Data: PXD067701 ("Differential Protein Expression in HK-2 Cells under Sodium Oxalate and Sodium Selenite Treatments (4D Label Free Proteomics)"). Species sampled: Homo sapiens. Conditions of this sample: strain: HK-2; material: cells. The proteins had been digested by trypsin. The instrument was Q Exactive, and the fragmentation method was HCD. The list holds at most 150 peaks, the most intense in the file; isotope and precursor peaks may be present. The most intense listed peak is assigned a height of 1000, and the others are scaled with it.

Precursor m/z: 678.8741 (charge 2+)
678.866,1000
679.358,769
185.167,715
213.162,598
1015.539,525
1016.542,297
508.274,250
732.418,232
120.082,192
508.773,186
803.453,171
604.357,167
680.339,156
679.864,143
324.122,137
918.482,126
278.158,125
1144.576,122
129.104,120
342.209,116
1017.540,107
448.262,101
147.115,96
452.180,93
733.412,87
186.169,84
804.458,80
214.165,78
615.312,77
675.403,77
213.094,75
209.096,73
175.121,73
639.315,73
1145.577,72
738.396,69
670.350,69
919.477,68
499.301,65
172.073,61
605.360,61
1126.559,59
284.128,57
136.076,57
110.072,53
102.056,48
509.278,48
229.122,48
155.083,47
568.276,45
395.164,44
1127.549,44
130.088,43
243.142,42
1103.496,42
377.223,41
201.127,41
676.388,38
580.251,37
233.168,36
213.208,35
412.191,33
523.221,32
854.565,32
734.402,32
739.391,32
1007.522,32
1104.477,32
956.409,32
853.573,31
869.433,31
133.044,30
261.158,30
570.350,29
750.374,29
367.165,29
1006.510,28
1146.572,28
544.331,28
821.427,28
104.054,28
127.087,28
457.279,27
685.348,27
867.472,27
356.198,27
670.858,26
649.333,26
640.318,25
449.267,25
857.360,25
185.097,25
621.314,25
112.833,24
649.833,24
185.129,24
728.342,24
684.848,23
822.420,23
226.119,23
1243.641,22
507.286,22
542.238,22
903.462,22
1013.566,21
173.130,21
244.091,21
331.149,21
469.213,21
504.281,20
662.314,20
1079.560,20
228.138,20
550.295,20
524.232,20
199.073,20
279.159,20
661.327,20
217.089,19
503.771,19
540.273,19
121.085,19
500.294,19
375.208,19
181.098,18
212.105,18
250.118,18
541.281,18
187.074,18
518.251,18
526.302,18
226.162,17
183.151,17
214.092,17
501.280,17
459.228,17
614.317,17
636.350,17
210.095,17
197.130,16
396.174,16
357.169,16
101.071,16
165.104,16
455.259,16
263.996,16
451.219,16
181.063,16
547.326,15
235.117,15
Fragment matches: 102.056 immonium E, 104.054 immonium M, 129.104 y1-H2O, 130.088 y1-NH3, 147.115 y1, 185.167 a2, 186.169 a2 isotope, 187.074 internal DA, 201.127 internal VE-CO, 213.162 b2, 214.165 b2 isotope, 228.138 internal AGV, 229.122 internal VE, 278.158 y2, 279.159 y2 isotope, 284.128 internal PDA, 342.209 b3, 377.223 y3, 448.262 y4, 449.267 y4 isotope, 469.213 internal PDAGAG, 508.274 y11^2, 508.773 y11^2 isotope, 509.278 y11^2 2nd isotope, 547.326 y5, 604.357 y6, 605.360 y6 isotope, 670.350 precursor-NH3^2, 675.403 y7, 678.866 precursor^2, 732.418 y8, 803.453 y9, 804.458 y9 isotope, 918.482 y10, 1015.539 y11, 1016.542 y11 isotope, 1017.540 y11 2nd isotope, 1126.559 y12-H2O, 1127.549 y12-NH3, 1144.576 y12, 1145.577 y12 isotope, 1146.572 y12 2nd isotope, 1243.641 y13
Proposed sequence: LVEPDAGAGVAVMK
Chance of being right: 99%
Modified residues: none | Elemental formula: C59H101N15O19S | Precursor error: +16.0 ppm | Matched intensity: 58% | Backbone bonds with an ion: 13 of 13 | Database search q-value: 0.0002 | Taxon: Homo sapiens | Observed mass: 1355.734 Da | Residues whose order the peaks leave open: none